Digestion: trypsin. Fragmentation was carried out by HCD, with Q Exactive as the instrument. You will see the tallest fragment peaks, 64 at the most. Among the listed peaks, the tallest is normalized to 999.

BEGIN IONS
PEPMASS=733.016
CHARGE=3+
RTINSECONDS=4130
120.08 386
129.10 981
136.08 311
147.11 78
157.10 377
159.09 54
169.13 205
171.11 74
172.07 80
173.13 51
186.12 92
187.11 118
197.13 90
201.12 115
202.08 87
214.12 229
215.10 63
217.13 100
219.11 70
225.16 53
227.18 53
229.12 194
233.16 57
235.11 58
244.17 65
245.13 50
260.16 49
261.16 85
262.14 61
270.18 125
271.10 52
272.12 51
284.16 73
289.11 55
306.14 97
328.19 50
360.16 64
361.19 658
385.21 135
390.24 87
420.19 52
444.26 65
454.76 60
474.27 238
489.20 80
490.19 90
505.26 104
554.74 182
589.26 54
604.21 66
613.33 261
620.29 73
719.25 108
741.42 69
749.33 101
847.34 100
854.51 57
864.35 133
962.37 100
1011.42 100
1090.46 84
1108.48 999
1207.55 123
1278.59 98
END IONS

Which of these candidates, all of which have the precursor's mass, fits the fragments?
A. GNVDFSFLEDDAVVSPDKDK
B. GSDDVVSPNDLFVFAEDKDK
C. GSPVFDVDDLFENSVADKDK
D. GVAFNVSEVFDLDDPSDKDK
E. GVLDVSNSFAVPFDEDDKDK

The answer is E. In terms of matched b and y ions, the counts are 5 for A, 4 for B, 4 for C, 5 for D and 15 for E.

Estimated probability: 0.99
What each peak is:
  120.08 F immonium
  129.10 a2
  147.11 y1
  157.10 b2
  169.13 int VP-28
  171.11 int AV
  187.11 y3-17(2+)
  197.13 int VP
  201.12 int LD-28
  202.08 int SN
  215.10 int DV
  217.13 int PF-28
  219.11 int FA
  229.12 int LD
  235.11 int SF
  245.13 int PF
  262.14 y2
  270.18 b3
  271.10 int SNS-18
  289.11 int SNS
  306.14 int SFA
  328.19 int VLD
  360.16 int PFD
  385.21 b4
  390.24 y3
  420.19 int NSFA
  505.26 y4
  554.74 y9(2+)
  620.29 y5
  719.25 int PFDEDD
  749.33 y6
  864.35 y7
  1011.42 y8
  1090.46 y9-18
  1108.48 y9
  1207.55 y10
  1278.59 y11